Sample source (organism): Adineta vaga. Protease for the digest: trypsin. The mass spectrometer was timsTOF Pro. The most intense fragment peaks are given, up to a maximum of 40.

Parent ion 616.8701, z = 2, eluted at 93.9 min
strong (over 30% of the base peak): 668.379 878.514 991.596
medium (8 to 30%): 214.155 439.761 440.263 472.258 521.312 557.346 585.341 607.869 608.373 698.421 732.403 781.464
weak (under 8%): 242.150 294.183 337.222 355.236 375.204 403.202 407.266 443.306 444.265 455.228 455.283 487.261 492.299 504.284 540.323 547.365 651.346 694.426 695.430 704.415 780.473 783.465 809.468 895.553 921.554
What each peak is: 294.183 y2 +FK | 407.266 y3 +L | 521.312 y4 +N | 668.379 y5 +F | 781.464 y6 +I | 878.514 y7 +P | 439.761 y7++ | 991.596 y8 +L | 242.150 b2 +QI | 355.236 b3 +L | 504.284 y4-NH3 | 651.346 y5-NH3 | 337.222 b3-H2O | 547.365 b5-H2O | 694.426 b6-H2O | 809.468 b7-NH3 | 921.554 b8-H2O | 214.155 a2 | 607.869 p-H2O++ | 375.204 internal IFN | 472.258 internal PIFN | 585.341 internal PIFNL | 608.373 p-H2O++ isotope
Suggested sequence: QILPIFNLFK (prob. 90%)
Formula: C62H97N13O13
Monoisotopic mass: 1231.7329 Da
Precursor error: -5.9 ppm
Bond coverage: 7 of 9
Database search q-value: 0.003
Precursor neutral mass: 1231.726 Da
Order not shown by the fragments: Q1-I2, F9-K10